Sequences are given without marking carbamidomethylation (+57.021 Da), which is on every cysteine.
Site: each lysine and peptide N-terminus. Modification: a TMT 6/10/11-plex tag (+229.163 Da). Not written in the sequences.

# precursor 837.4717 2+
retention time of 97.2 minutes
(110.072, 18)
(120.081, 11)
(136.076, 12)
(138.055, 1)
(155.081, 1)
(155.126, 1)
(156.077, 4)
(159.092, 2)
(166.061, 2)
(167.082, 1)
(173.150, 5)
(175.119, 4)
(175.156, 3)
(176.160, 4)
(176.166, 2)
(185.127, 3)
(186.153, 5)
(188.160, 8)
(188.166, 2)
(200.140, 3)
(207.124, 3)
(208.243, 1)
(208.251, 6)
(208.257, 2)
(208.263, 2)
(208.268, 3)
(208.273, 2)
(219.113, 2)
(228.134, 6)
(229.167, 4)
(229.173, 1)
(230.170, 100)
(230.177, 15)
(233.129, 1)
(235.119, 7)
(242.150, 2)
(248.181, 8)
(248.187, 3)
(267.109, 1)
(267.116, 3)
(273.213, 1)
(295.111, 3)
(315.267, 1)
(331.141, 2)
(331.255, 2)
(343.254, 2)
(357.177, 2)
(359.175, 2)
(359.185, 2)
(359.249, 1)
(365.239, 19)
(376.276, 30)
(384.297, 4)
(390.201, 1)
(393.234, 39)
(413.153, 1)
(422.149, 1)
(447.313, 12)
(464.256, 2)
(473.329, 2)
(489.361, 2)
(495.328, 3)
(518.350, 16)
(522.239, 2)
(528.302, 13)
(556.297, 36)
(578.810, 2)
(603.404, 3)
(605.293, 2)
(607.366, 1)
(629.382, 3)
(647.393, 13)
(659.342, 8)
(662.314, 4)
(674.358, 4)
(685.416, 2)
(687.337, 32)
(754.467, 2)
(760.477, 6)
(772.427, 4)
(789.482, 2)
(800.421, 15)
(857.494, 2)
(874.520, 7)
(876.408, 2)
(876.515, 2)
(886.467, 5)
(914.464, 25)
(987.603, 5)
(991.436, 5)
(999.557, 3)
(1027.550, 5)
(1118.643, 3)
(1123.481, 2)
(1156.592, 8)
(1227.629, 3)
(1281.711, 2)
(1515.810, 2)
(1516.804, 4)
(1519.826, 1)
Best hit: YYMLNIEAAK
Certainty: 99%
Formula: C72[13C]8H126N14[15N]2O20S
Mass error: +1.5 ppm
Matched intensity: 68%
From protein: Sorting nexin-5 (SNX5, Q9Y5X3)
Interpreted peaks:
- 376.276: y1
- 447.313: y2
- 518.350: y3
- 647.393: y4
- 760.477: y5
- 874.520: y6
- 987.603: y7
- 1118.643: y8
- 1281.711: y9
- 393.234: b1
- 556.297: b2
- 687.337: b3
- 800.421: b4
- 914.464: b5
- 1027.550: b6
- 1156.592: b7
- 1227.629: b8
- 359.249: y1-NH3
- 629.382: y4-H2O
- 857.494: y6-NH3
- 365.239: a1
- 528.302: a2
- 659.342: a3
- 772.427: a4
- 886.467: a5
- 999.557: a6
- 200.140: LN-CO internal
- 228.134: LN internal
- 267.116: YM-CO internal
- 295.111: YM internal
- 357.177: NIE internal
- 359.175: MLN internal
- 522.239: YMLN internal
- 136.076: imm. Y
- 230.170: cleaved tag

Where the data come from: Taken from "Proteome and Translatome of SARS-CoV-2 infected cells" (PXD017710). The sample comes from Homo sapiens. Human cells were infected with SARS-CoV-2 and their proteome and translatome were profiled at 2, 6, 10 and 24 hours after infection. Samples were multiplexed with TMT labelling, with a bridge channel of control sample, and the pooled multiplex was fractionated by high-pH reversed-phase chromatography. Conditions of this sample: run type: fraction series; material: cells; fraction: 5. Digestion protease: trypsin. The fragmentation method was HCD, and the measurements were made on Q Exactive HF.